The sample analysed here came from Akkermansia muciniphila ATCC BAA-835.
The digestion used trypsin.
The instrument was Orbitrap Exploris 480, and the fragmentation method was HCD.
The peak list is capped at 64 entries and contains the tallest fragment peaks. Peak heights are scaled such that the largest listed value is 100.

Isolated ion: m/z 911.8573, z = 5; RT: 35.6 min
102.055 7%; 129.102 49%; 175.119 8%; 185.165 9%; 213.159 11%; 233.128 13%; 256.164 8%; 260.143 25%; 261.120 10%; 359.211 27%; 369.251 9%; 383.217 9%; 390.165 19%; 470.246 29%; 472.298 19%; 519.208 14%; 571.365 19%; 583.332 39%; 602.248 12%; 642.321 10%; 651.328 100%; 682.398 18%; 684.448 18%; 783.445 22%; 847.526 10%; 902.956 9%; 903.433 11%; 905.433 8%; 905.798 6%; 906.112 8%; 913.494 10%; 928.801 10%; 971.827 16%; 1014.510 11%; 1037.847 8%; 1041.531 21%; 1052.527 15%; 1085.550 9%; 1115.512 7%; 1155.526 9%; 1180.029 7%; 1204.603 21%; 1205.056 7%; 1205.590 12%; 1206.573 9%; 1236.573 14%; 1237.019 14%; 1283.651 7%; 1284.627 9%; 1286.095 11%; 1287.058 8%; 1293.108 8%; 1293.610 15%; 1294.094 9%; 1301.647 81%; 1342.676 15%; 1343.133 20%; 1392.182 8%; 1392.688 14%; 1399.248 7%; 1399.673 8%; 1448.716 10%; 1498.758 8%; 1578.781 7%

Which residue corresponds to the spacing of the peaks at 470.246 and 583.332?
The distance between the peaks is 113.086, which fits the residue mass of leucine or isoleucine (L/I), 113.084.

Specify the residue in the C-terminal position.
Arginine (R)

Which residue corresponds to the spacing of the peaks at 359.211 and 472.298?
The step is 113.087; leucine or isoleucine (L/I) has residue mass 113.084 and matches it.

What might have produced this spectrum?
MKVIVIYGSPNDKPFMEPAREYFAQENVPYEETVLSAHR
Match probability: 98%

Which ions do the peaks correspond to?
175.119 [y1]; 383.217 [y3]; 470.246 [y4]; 583.332 [y5]; 682.398 [y6]; 783.445 [y7]; 1041.531 [y9]; 1204.603 [y10]; 1301.647 [y11]; 651.328 [y11^2+]; 1399.673 [y36^3+]; 260.143 [b2]; 359.211 [b3]; 472.298 [b4]; 571.365 [b5]; 684.448 [b6]; 1283.651 [b22^2+]; 1392.688 [b24^2+]; 928.801 [b24^3+]; 1014.510 [b26^3+]; 1052.527 [b27^3+]; 1085.550 [b28^3+]; 1284.627 [y11-NH3]; 642.321 [y11-H2O^2+]; 185.165 [int. VI-CO]; 213.159 [int. VI]; 390.165 [int. PYE]; 519.208 [int. PYEE]; 102.055 [Imm-E]

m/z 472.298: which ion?
You are looking at b4 at m/z 472.298, which corresponds to the first 4 residues (MKVI), charge 1+.

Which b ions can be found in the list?
b2, b3, b4, b5, b6, b22, b24, b26, b27 and b28.

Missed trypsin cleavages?
Cleavage was missed after K2 and R20, for a total of 2.

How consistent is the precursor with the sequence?
Referenced to the computed m/z of 911.8543, the error is +3.3 ppm.